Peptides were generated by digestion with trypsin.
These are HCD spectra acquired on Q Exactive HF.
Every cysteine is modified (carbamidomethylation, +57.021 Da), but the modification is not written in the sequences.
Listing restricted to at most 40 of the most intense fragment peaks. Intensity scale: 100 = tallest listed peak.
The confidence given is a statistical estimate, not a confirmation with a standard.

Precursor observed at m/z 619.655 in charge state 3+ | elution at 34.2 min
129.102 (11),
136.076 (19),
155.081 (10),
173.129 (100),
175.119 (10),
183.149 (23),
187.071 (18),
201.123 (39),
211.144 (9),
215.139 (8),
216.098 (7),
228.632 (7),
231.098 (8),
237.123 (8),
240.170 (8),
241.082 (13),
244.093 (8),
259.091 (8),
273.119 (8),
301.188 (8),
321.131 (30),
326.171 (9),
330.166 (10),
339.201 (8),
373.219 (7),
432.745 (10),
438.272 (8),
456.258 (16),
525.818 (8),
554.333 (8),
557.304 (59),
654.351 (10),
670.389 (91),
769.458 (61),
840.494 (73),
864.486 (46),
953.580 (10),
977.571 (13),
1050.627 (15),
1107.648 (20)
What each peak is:
  438.272 y3
  654.351 y5
  864.486 y7
  432.745 y7++
  977.571 y8
  231.098 b2
  129.102 y1-H2O
  136.076 immonium Y
First choice: ETTYSQGILPIDTYKK (70%); something else (30%)